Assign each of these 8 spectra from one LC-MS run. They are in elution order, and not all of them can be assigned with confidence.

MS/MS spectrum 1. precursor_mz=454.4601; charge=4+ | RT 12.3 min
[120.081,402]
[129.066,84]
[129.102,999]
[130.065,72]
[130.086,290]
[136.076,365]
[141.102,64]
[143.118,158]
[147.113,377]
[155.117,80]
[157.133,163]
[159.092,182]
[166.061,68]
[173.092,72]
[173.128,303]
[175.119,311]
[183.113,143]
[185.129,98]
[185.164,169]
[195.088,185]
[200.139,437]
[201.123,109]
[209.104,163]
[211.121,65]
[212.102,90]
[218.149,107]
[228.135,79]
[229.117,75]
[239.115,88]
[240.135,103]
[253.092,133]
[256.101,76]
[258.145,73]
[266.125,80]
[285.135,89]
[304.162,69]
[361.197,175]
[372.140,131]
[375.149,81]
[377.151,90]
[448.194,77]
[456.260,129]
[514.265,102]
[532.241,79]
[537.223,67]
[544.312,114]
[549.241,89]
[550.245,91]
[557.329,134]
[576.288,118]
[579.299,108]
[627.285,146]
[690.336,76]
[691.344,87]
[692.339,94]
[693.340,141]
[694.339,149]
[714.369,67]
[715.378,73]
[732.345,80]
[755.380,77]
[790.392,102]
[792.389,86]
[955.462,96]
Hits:
#1 HDHFHNTHPNTNWR with an M+2 precursor | 70%
Measured neutral mass: 1813.811 Da (M+2 peak)
Fragment matches:
| m/z | ion |
|---|---|
| 175.119 | y1 |
| 361.197 | y2 |
| 576.288 | y4 |
| 690.336 | y5 |
| 253.092 | b2 |
| 537.223 | b4 |
| 372.140 | b3-H2O |
| 120.081 | immonium F |
| 159.092 | immonium W |
| 691.344 | y5 isotope |

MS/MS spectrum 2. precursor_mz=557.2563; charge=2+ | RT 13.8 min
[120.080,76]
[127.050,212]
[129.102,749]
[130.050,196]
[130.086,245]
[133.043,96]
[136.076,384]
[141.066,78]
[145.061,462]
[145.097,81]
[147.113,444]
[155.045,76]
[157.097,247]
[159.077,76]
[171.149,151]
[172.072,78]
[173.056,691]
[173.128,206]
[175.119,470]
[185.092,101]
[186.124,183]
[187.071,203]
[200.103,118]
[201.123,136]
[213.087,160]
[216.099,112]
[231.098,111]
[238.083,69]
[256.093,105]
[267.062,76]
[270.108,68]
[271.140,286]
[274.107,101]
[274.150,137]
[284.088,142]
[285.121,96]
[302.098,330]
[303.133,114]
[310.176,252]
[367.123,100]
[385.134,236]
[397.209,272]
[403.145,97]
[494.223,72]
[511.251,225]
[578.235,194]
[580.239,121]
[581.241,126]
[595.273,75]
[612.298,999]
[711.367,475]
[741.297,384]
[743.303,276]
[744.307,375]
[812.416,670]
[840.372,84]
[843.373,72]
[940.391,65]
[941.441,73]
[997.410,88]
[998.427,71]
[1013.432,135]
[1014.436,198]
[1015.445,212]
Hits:
#1 VGNVYC[Carbamidomethyl]QDR with an M+3 precursor | 99%
Chemical formula: C45H71N15O16S; Measured neutral mass: 1112.498 Da (M+3 peak); Order not shown by the fragments: V1-G2, C6-D8
Fragment matches:
| m/z | ion |
|---|---|
| 175.119 | y1 |
| 578.235 | y4 |
| 741.297 | y5 |
| 840.372 | y6 |
| 157.097 | b2 |
| 271.140 | b3 |
| 129.102 | a2 |
| 133.043 | immonium C(cam) |
| 136.076 | immonium Y |

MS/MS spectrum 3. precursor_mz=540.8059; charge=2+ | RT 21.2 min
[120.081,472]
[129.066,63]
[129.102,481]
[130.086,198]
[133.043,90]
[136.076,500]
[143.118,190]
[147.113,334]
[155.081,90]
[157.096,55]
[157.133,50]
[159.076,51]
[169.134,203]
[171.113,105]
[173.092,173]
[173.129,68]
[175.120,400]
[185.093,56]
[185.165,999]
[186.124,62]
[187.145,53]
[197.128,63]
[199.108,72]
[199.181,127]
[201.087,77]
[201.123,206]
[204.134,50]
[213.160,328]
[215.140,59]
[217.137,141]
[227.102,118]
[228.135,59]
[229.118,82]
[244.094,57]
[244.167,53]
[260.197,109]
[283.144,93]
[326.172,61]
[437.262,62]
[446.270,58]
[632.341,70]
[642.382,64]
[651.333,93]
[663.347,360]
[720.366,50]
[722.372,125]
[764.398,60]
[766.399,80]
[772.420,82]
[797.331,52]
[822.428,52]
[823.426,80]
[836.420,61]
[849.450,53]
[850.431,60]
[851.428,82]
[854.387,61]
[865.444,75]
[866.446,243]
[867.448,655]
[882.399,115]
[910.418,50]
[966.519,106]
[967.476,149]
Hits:
#1 IVTTPEVYR with an M+3 precursor | 98%
Chemical formula: C49H80N12O15; Measured neutral mass: 1079.597 Da (M+3 peak); Order not shown by the fragments: I1-V2, P5-Y8
Fragment matches:
| m/z | ion |
|---|---|
| 175.120 | y1 |
| 663.347 | y5 |
| 764.398 | y6 |
| 865.444 | y7 |
| 213.160 | b2 |
| 185.165 | a2 |
| 326.172 | internal PEV |
| 136.076 | immonium Y |
| 866.446 | y7 isotope |
| 867.448 | y7 2nd isotope |

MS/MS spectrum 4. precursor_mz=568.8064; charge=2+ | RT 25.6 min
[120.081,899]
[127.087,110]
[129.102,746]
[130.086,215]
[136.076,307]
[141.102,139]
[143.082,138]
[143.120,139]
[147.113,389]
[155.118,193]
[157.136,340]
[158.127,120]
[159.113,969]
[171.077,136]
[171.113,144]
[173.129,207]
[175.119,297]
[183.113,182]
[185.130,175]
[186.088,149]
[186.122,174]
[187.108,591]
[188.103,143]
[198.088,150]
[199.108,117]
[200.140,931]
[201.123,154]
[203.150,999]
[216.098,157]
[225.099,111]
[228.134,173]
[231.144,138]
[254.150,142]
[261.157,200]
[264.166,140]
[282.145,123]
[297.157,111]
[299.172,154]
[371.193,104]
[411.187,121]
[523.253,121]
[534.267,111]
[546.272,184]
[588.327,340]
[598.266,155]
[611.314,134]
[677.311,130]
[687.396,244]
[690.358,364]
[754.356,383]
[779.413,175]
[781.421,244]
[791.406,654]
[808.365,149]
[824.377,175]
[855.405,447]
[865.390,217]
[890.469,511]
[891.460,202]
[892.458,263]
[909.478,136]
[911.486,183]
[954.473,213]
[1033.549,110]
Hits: unidentified
Measured neutral mass: 1135.598 Da

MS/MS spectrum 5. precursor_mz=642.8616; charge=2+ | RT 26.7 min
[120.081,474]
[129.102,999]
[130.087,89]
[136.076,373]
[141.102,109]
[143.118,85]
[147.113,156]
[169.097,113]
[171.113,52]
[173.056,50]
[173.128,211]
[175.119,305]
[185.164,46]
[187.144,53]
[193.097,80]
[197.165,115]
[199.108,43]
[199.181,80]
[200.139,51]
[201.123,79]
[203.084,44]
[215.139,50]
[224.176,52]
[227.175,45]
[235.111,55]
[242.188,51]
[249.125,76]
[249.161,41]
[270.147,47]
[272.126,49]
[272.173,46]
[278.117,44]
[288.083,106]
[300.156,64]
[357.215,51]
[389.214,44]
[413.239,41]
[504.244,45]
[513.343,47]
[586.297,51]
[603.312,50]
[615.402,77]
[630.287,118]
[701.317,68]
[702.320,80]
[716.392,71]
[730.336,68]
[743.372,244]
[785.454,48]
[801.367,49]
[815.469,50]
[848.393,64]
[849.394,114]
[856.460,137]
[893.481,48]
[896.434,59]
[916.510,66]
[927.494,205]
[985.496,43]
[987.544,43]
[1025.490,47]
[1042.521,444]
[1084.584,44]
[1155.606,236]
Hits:
#1 KLDAIIYYER with an M+1 precursor | 90%
Chemical formula: C60H94N14O17; Measured neutral mass: 1283.709 Da (M+1 peak); Order not shown by the fragments: Y7-E9
Fragment matches:
| m/z | ion |
|---|---|
| 175.119 | y1 |
| 630.287 | y4 |
| 743.372 | y5 |
| 856.460 | y6 |
| 927.494 | y7 |
| 1042.521 | y8 |
| 1155.606 | y9 |
| 242.188 | b2 |
| 357.215 | b3 |
| 1025.490 | y8-NH3 |
| 224.176 | b2-H2O |
| 300.156 | internal LDA |
| 413.239 | internal LDAI |
| 136.076 | immonium Y |

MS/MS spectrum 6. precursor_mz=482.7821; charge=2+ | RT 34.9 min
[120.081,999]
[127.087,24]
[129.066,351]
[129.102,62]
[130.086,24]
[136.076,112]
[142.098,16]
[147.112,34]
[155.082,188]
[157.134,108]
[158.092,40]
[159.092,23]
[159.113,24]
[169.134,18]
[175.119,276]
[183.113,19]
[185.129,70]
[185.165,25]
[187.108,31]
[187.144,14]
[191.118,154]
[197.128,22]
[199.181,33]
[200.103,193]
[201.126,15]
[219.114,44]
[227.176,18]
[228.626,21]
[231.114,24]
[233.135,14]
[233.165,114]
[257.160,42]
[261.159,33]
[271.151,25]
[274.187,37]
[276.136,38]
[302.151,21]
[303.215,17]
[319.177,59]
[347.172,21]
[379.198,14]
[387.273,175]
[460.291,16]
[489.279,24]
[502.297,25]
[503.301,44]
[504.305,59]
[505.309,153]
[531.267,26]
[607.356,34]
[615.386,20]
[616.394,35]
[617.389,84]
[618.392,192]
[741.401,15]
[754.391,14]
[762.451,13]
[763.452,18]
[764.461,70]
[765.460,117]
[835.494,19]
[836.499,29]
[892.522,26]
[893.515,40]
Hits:
#1 AGAFLDLVR with an M+3 precursor | 99%
Chemical formula: C44H72N12O12; Measured neutral mass: 963.550 Da (M+3 peak); Order not shown by the fragments: A1-G2
Fragment matches:
| m/z | ion |
|---|---|
| 175.119 | y1 |
| 274.187 | y2 |
| 387.273 | y3 |
| 502.297 | y4 |
| 615.386 | y5 |
| 762.451 | y6 |
| 129.066 | b2 |
| 200.103 | b3 |
| 347.172 | b4 |
| 158.092 | y1-NH3 |
| 257.160 | y2-NH3 |
| 319.177 | a4 |
| 191.118 | internal AF-CO |
| 219.114 | internal AF |
| 233.165 | internal FL-CO |
| 261.159 | internal FL |
| 276.136 | internal GAF |
| 120.081 | immonium F |
| 503.301 | y4 isotope |
| 504.305 | y4 2nd isotope |
| 505.309 | y4 3rd isotope |
| 616.394 | y5 isotope |
| 763.452 | y6 isotope |
| 764.461 | y6 2nd isotope |
| 765.460 | y6 3rd isotope |

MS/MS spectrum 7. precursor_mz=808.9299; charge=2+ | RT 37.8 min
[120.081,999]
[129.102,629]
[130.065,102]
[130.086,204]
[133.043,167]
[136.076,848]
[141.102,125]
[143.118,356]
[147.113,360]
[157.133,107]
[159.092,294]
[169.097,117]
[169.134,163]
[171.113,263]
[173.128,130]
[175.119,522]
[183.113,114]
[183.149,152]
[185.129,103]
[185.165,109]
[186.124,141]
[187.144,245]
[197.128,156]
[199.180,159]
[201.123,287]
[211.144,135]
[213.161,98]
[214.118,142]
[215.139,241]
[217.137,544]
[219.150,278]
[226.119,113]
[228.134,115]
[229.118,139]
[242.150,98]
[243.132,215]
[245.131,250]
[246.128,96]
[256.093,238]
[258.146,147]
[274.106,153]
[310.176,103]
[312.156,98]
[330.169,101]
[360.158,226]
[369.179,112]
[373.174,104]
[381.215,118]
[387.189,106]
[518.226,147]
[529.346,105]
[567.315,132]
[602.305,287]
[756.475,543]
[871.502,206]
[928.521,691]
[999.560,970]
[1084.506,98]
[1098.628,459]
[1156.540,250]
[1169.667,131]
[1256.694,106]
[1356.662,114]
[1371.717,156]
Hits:
#1 MLDSAVAGDNIGALLR with an M+1 precursor | 99%
Chemical formula: C68H118N20O23S; Measured neutral mass: 1615.845 Da (M+1 peak); Order not shown by the fragments: M1-L2, N10-I11, G12-L15
Fragment matches:
| m/z | ion |
|---|---|
| 175.119 | y1 |
| 529.346 | y5 |
| 756.475 | y7 |
| 871.502 | y8 |
| 928.521 | y9 |
| 999.560 | y10 |
| 1098.628 | y11 |
| 1169.667 | y12 |
| 1256.694 | y13 |
| 1371.717 | y14 |
| 245.131 | b2 |
| 360.158 | b3 |
| 518.226 | b5 |
| 217.137 | a2 |
| 228.134 | internal VAG |
| 242.150 | internal AVA |
| 256.093 | internal DSA-H2O |
| 258.146 | internal SAV |
| 274.106 | internal DSA |
| 373.174 | internal DSAV |
| 387.189 | internal LDSA |

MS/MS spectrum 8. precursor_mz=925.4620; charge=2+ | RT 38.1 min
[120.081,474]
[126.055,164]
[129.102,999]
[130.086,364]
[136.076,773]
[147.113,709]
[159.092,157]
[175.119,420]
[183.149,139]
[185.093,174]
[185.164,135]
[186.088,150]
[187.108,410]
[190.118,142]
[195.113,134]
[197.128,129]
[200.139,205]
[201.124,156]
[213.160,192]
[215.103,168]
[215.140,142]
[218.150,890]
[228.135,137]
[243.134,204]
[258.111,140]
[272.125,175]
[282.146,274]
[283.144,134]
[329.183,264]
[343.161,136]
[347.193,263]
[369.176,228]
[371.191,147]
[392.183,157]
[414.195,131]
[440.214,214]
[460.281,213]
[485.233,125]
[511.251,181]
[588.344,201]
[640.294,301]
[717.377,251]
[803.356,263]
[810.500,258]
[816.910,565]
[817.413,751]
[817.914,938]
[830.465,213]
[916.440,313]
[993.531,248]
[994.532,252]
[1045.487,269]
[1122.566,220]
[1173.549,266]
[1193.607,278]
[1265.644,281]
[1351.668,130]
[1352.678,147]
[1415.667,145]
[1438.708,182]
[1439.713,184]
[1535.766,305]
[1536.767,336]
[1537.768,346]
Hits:
#1 DVPPSSAAEYLEQLEAK with an M+3 precursor | 99%
Chemical formula: C81H127N19O30; Measured neutral mass: 1848.909 Da (M+3 peak); Order not shown by the fragments: D1-V2, S6-A7
Fragment matches:
| m/z | ion |
|---|---|
| 147.113 | y1 |
| 218.150 | y2 |
| 347.193 | y3 |
| 460.281 | y4 |
| 588.344 | y5 |
| 717.377 | y6 |
| 830.465 | y7 |
| 993.531 | y8 |
| 1122.566 | y9 |
| 1193.607 | y10 |
| 1351.668 | y12 |
| 1438.708 | y13 |
| 1535.766 | y14 |
| 816.910 | y15++ |
| 215.103 | b2 |
| 129.102 | y1-H2O |
| 130.086 | y1-NH3 |
| 200.139 | y2-H2O |
| 201.124 | y2-NH3 |
| 329.183 | y3-H2O |
| 187.108 | a2 |
| 272.125 | internal PSS |
| 282.146 | internal PPS |
| 343.161 | internal PSSA |
| 369.176 | internal PPSS |
| 371.191 | internal LEQ |
| 440.214 | internal PPSSA |
| 511.251 | internal PPSSAA |
| 136.076 | immonium Y |
| 817.413 | y15++ isotope |
| 817.914 | y15++ 2nd isotope |
| 994.532 | y8 isotope |
| 1352.678 | y12 isotope |
| 1439.713 | y13 isotope |
| 1536.767 | y14 isotope |
| 1537.768 | y14 2nd isotope |

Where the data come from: Proteins were subjected to digestion with trypsin. Acquired on Q Exactive HF with HCD.